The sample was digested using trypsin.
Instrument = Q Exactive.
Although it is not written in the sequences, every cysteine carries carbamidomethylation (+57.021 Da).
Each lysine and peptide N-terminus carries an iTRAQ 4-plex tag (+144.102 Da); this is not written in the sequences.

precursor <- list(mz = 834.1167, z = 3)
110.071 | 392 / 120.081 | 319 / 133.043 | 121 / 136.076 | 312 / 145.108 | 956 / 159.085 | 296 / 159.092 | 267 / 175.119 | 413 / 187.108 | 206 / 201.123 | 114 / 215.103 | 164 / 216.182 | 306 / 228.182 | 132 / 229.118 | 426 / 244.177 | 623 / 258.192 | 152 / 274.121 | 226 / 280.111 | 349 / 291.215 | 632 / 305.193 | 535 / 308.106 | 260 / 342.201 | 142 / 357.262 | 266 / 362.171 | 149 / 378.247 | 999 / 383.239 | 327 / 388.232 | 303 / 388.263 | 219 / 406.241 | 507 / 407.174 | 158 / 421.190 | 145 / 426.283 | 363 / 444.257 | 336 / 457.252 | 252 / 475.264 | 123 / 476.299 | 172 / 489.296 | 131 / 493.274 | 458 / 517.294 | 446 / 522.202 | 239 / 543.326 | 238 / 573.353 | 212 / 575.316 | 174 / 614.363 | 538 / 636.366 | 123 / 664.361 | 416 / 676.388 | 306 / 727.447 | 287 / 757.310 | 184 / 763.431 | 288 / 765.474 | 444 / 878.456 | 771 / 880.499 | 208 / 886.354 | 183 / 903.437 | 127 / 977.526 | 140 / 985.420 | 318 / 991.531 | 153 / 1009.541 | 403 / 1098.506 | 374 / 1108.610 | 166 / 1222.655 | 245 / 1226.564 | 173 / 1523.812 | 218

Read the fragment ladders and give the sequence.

Since the precursor at m/z 834.1167 has charge 3+, its neutral mass is 2499.328 Da.

y ladder (C-terminus first), start = water + proton (19.018):
y1 291.215: +272.197 = K(+144.10)
y2 378.247: +87.032 = S
y3 493.274: +115.027 = D
y4 765.474: +272.200 = K(+144.10)
y5 880.499: +115.025 = D
y6 1009.541: +129.042 = E
y7 1108.610: +99.069 = V
y8 1222.655: +114.045 = N
y 1523.812: +301.157 = a gap that this step does not resolve
Interval from the last y ion to the full peptide (MH+): 976.52 = a gap that this step does not resolve

b ladder, read from the N-terminal end, beginning with a proton (1.007):
b1 244.177: +243.170 = V with the terminal +144.10
b2 357.262: +113.085 = L/I
b3 517.294: +160.032 = C(+57.02)
b4 664.361: +147.067 = F
b5 763.431: +99.070 = V
b6 878.456: +115.025 = D
b7 977.526: +99.070 = V

Together the steps give VLCFVDV<301.157>NVEDKDSK, with each open stretch written as its mass. L stands for leucine or isoleucine, which have the same mass.

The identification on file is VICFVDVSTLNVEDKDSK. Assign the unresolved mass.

301.157 = STL (calculated 301.164)
Calculated mass 2499.326 Da; observed 2499.328 Da.

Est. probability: 99%
Interpreted peaks:
* 120.08 = imm. F
* 133.04 = imm. C(cam)
* 145.11 = intact tag
* 187.11 = internal VS
* 201.12 = internal VE-CO
* 215.10 = internal VD
* 216.18 = a1
* 229.12 = internal VE
* 244.18 = b1
* 274.12 = internal IC
* 280.11 = internal CF-CO
* 291.22 = y1
* 308.11 = internal CF
* 357.26 = b2
* 362.17 = internal FVD
* 378.25 = y2
* 383.24 = y4^2+
* 388.23 = internal DK
* 407.17 = internal CFV
* 421.19 = internal ICF
* 475.26 = y3-H2O
* 489.30 = a3
* 493.27 = y3
* 517.29 = b3
* 522.20 = internal CFVD
* 636.37 = a4
* 664.36 = b4
* 763.43 = b5
* 765.47 = y4
* 878.46 = b6
* 880.50 = y5
* 977.53 = b7
* 991.53 = y6-H2O
* 1009.54 = y6
* 1108.61 = y7
* 1222.66 = y8
* 1523.81 = y11